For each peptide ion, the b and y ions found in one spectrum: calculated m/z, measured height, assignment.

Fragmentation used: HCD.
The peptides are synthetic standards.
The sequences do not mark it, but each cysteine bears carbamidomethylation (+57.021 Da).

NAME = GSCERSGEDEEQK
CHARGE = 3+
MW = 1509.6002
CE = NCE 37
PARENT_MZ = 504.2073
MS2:
m=145.061 i=57.0 = b2
m=147.113 i=60.0 = y1
m=275.171 i=39.0 = y2
m=404.214 i=18.0 = y3
m=533.257 i=31.0 = y4
m=539.244 i=26.0 = y9 2+
m=590.235 i=19.0 = b5
m=603.765 i=86.0 = y10 2+
m=648.284 i=44.0 = y5
m=677.267 i=4.0 = b6
m=683.781 i=100.0 = y11 2+
m=727.297 i=4.0 = y12 2+
m=777.326 i=4.0 = y6
m=921.380 i=13.0 = y8
m=978.358 i=4.0 = b9

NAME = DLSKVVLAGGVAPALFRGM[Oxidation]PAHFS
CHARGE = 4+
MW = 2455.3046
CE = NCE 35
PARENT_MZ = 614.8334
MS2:
m=106.050 i=13.0 = y1
m=229.118 i=18.0 = b2
m=253.118 i=12.0 = y2
m=316.150 i=3.0 = b3
m=321.695 i=1.0 = b6 2+
m=378.237 i=2.0 = b7 2+
m=390.177 i=17.0 = y3
m=413.755 i=4.0 = b8 2+
m=442.266 i=9.0 = b9 2+
m=444.245 i=4.0 = b4
m=449.561 i=39.0 = y12 3+
m=470.777 i=9.0 = b10 2+
m=473.240 i=7.0 = y13 3+
m=520.311 i=3.0 = b11 2+
m=533.250 i=7.0 = y9 2+
m=543.314 i=12.0 = b5
m=558.267 i=10.0 = y5
m=589.792 i=12.0 = y10 2+
m=604.356 i=2.0 = b13 2+
m=625.311 i=21.0 = y11 2+
m=642.382 i=27.0 = b6
m=673.837 i=100.0 = y12 2+
m=709.356 i=42.0 = y13 2+
m=755.466 i=17.0 = b7
m=758.890 i=6.0 = y14 2+
m=784.428 i=5.0 = b23 3+
m=787.401 i=8.0 = y15 2+
m=815.912 i=18.0 = y16 2+
m=826.503 i=6.0 = b8
m=851.430 i=7.0 = y17 2+
m=883.525 i=3.0 = b9
m=940.546 i=31.0 = b10
m=957.506 i=6.0 = y19 2+
m=1039.615 i=4.0 = b11
m=1110.652 i=2.0 = b12

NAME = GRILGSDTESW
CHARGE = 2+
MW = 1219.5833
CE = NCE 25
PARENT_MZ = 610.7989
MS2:
m=205.097 i=52.0 = y1
m=214.130 i=2.0 = b2
m=292.129 i=74.0 = y2
m=327.214 i=3.0 = b3
m=400.717 i=3.0 = b8 2+
m=421.172 i=2.0 = y3
m=440.298 i=12.0 = b4
m=465.238 i=6.0 = b9 2+
m=497.319 i=4.0 = b5
m=508.754 i=9.0 = b10 2+
m=522.219 i=2.0 = y4
m=584.352 i=5.0 = b6
m=699.378 i=13.0 = b7
m=781.300 i=3.0 = y7
m=800.426 i=16.0 = b8
m=894.384 i=2.0 = y8
m=929.469 i=100.0 = b9
m=1016.501 i=83.0 = b10

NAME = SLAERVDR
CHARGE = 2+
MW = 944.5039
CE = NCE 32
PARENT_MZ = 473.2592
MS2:
m=175.119 i=100.0 = y1
m=201.123 i=37.5 = b2
m=272.160 i=9.4 = b3
m=273.161 i=31.2 = y4 2+
m=290.146 i=4.2 = y2
m=373.201 i=15.6 = y6 2+
m=389.214 i=10.4 = y3
m=401.203 i=4.2 = b4
m=429.743 i=6.2 = y7 2+
m=557.304 i=5.2 = b5
m=745.395 i=5.2 = y6
m=771.400 i=69.8 = b7

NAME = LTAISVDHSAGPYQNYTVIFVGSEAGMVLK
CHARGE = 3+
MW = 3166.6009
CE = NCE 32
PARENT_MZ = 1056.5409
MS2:
m=147.113 i=8.0 = y1
m=215.139 i=8.0 = b2
m=260.197 i=21.0 = y2
m=286.176 i=12.0 = b3
m=359.265 i=18.0 = y3
m=399.260 i=9.0 = b4
m=490.306 i=8.0 = y4
m=547.327 i=28.0 = y5
m=618.364 i=25.0 = y6
m=720.859 i=16.0 = b14 2+
m=747.407 i=11.0 = y7
m=777.881 i=22.0 = b15 2+
m=834.439 i=30.0 = y8
m=837.446 i=10.0 = b8
m=859.413 i=23.0 = b16 2+
m=891.460 i=100.0 = y9
m=909.936 i=10.0 = b17 2+
m=924.479 i=12.0 = b9
m=959.471 i=5.0 = b18 2+
m=990.529 i=53.0 = y10
m=995.516 i=28.0 = b10
m=1052.537 i=33.0 = b11
m=1137.597 i=77.0 = y11
m=1250.681 i=58.0 = y12
m=1312.653 i=28.0 = b13
m=1341.665 i=5.0 = y25 2+
m=1349.750 i=18.0 = y13
m=1440.712 i=24.0 = b14
m=1441.723 i=16.0 = y27 2+
m=1450.797 i=16.0 = y14
m=1554.755 i=10.0 = b15

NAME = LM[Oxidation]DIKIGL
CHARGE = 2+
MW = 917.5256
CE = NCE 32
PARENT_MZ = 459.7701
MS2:
m=132.102 i=45.0 = y1
m=189.123 i=48.0 = y2
m=261.127 i=37.0 = b2
m=302.207 i=15.0 = y3
m=365.712 i=1.0 = b6 2+
m=376.154 i=100.0 = b3
m=394.223 i=4.0 = b7 2+
m=403.228 i=28.0 = y7 2+
m=430.302 i=91.0 = y4
m=489.238 i=15.0 = b4
m=543.386 i=45.0 = y5
m=617.333 i=46.0 = b5
m=658.413 i=86.0 = y6
m=730.417 i=7.0 = b6
m=787.438 i=11.0 = b7
m=805.449 i=65.0 = y7

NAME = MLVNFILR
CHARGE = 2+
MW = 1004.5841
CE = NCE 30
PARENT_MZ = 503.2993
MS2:
m=175.119 i=7.0 = y1
m=245.132 i=43.0 = b2
m=288.203 i=5.0 = y2
m=344.200 i=4.0 = b3
m=401.287 i=7.0 = y3
m=548.355 i=16.0 = y4
m=662.398 i=60.0 = y5
m=761.467 i=100.0 = y6
m=874.551 i=23.0 = y7

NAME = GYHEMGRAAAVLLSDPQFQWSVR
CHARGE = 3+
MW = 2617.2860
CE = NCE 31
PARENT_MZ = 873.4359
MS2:
m=175.119 i=15.0 = y1
m=274.187 i=3.0 = y2
m=358.151 i=12.0 = b3
m=361.219 i=10.0 = y3
m=416.182 i=3.0 = b7 2+
m=451.701 i=2.0 = b8 2+
m=487.219 i=13.0 = b9 2+
m=522.738 i=65.0 = b10 2+
m=524.272 i=22.0 = y8 2+
m=547.299 i=11.0 = y4
m=572.272 i=62.0 = b11 2+
m=581.786 i=2.0 = y9 2+
m=628.814 i=24.0 = b12 2+
m=675.357 i=10.0 = y5
m=685.356 i=7.0 = b13 2+
m=728.872 i=3.0 = b14 2+
m=786.385 i=6.0 = b15 2+
m=822.426 i=24.0 = y6
m=823.438 i=9.0 = y14 2+
m=831.357 i=2.0 = b7
m=950.484 i=10.0 = y7
m=973.431 i=4.0 = b9
m=1044.468 i=17.0 = b10
m=1047.537 i=100.0 = y8
m=1066.557 i=5.0 = y19 2+
m=1131.078 i=4.0 = y20 2+
m=1143.536 i=22.0 = b11
m=1162.564 i=13.0 = y9
m=1199.608 i=2.0 = y21 2+
m=1249.596 i=21.0 = y10
m=1256.620 i=13.0 = b12
m=1362.680 i=11.0 = y11
m=1369.704 i=4.0 = b13
m=1456.737 i=2.0 = b14
m=1475.764 i=4.0 = y12
m=1571.763 i=8.0 = b15

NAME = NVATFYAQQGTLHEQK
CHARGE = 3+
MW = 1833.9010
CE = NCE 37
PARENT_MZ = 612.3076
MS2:
m=147.113 i=30.0 = y1
m=214.119 i=100.0 = b2
m=271.140 i=2.0 = y4 2+
m=275.171 i=19.0 = y2
m=285.156 i=28.0 = b3
m=386.203 i=36.0 = b4
m=404.214 i=21.0 = y3
m=406.717 i=4.0 = y7 2+
m=470.746 i=2.0 = y8 2+
m=533.272 i=1.0 = b5
m=534.775 i=2.0 = y9 2+
m=541.273 i=76.0 = y4
m=570.294 i=10.0 = y10 2+
m=651.826 i=11.0 = y11 2+
m=654.357 i=55.0 = y5
m=716.354 i=2.0 = b13 2+
m=725.360 i=4.0 = y12 2+
m=755.405 i=15.0 = y6
m=780.876 i=2.0 = b14 2+
m=811.402 i=2.0 = y14 2+
m=812.426 i=64.0 = y7
m=940.485 i=17.0 = y8
m=1068.543 i=10.0 = y9
m=1139.580 i=39.0 = y10
m=1302.644 i=17.0 = y11
m=1449.712 i=3.0 = y12

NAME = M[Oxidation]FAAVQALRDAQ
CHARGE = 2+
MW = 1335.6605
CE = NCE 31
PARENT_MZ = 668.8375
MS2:
m=147.076 i=19.0 = y1
m=295.111 i=81.0 = b2
m=366.148 i=88.0 = b3
m=437.185 i=33.0 = b4
m=489.242 i=24.0 = y4
m=560.284 i=7.0 = b10 2+
m=602.326 i=17.0 = y5
m=673.363 i=43.0 = y6
m=801.421 i=98.0 = y7
m=900.490 i=75.0 = y8
m=971.527 i=100.0 = y9
m=1042.564 i=75.0 = y10
m=1189.632 i=9.0 = y11

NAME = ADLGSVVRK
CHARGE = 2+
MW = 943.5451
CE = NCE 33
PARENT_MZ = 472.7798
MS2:
m=147.113 i=38.5 = y1
m=187.071 i=12.8 = b2
m=294.695 i=2.6 = y5 2+
m=300.155 i=5.1 = b3
m=303.214 i=3.8 = y2
m=323.206 i=10.3 = y6 2+
m=379.748 i=20.5 = y7 2+
m=402.282 i=10.3 = y3
m=437.261 i=6.4 = y8 2+
m=501.351 i=9.0 = y4
m=588.383 i=26.9 = y5
m=645.404 i=100.0 = y6
m=758.488 i=23.1 = y7
m=873.515 i=5.1 = y8

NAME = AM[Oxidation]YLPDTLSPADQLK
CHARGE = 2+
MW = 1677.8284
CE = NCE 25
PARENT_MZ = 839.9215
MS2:
m=219.080 i=22.0 = b2
m=382.143 i=68.0 = b3
m=388.255 i=1.0 = y3
m=495.227 i=28.0 = b4
m=592.812 i=8.0 = y11 2+
m=649.354 i=4.0 = y12 2+
m=671.372 i=10.0 = y6
m=758.404 i=10.0 = y7
m=808.355 i=1.0 = b7
m=871.488 i=3.0 = y8
m=921.439 i=2.0 = b8
m=972.536 i=4.0 = y9
m=1008.471 i=2.0 = b9
m=1087.563 i=2.0 = y10
m=1184.616 i=100.0 = y11
m=1297.700 i=6.0 = y12
m=1460.763 i=7.0 = y13